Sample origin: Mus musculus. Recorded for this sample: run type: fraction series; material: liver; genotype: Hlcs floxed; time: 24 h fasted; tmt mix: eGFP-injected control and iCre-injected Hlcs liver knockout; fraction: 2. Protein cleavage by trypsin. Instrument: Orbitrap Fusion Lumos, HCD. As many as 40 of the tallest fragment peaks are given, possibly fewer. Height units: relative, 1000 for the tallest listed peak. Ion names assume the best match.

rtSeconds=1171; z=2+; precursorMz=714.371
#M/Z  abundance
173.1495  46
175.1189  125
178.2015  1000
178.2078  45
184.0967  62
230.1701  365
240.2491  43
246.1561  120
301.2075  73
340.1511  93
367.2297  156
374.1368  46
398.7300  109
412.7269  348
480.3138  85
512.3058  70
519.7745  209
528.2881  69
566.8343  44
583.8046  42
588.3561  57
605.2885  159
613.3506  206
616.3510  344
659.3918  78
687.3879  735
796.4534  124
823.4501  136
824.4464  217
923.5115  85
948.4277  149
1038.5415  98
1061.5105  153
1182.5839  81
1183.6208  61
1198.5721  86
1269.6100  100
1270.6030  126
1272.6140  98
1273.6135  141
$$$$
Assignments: {"175.1189": "y1 +R", "246.1561": "y2 +A", "605.2885": "y5 +TEE", "948.4277": "y8 +VED", "1061.5105": "y9 +I", "367.2297": "b1 +(+229.16)-H", "480.3138": "b2 +I", "823.4501": "b5 +VED", "1182.5839": "b8 +TEE", "230.1701": "tag ion"}
Shortlist:
1. (+229.16)-HIVEDTEEAR (near certain)
Chemical formula: C57[13C]4H99N16[15N]O22
Theoretical neutral mass: 1426.7255 Da
Intensity explained: 24%
Bonds covered: 5 of 9
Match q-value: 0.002
Protein match: Methionine synthase (Mtr, A6H5Y3)
Taxon: Mus musculus
Residues the ladder does not order: V3-D5, T6-E8